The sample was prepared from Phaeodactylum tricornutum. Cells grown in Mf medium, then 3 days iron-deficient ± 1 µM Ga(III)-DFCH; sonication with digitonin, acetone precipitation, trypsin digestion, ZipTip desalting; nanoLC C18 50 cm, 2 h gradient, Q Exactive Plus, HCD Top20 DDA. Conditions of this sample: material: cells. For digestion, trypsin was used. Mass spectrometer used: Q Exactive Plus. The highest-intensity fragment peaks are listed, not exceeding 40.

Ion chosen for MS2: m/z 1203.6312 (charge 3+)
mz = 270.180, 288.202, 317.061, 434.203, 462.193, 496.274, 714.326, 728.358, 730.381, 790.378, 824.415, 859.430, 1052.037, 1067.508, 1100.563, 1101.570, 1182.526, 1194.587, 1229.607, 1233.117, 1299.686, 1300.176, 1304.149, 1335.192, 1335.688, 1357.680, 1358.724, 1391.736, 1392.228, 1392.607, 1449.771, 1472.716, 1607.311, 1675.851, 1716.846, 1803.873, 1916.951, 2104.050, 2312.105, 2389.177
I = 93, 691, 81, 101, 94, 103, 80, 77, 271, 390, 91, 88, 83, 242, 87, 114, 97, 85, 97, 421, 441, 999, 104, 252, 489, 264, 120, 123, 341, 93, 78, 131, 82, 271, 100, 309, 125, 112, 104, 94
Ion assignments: 288.202: y2 +LR, 730.381: y6, 859.430: y7 +E, 1100.563: y9 +LQ, 1229.607: y10 +E, 1472.716: y12 +DK, 1716.846: y14 +LM, 1803.873: y15 +S, 1916.951: y16 +L, 1052.037: y18²⁺ +SV, 1194.587: y21²⁺ +AVD, 1299.686: y23²⁺ +PI, 1335.192: y24²⁺ +A, 1391.736: y25²⁺ +L, 270.180: b3 +VVA, 728.358: y12-NH3²⁺, 496.274: internal PIAVD, 1101.570: y9 13C, 1335.688: y24²⁺ 13C, 1392.228: y25²⁺ 13C
Leading candidate: VVAQNSDLLAPIAVDSVLSLMDKELQENNVDLR
Confidence: 0.90
Chemical formula: C155H262N42O54S
Theoretical neutral mass: 3607.8767 Da
Precursor mass error: -1.4 ppm
Matched intensity: 51%
Backbone bonds with an ion: 15 of 32
From protein: T-complex protein 1 subunit delta (PHATRDRAFT_30446, B7GB02)
Location: 161-193
Organism: Phaeodactylum tricornutum
Measured neutral mass: 3607.872 Da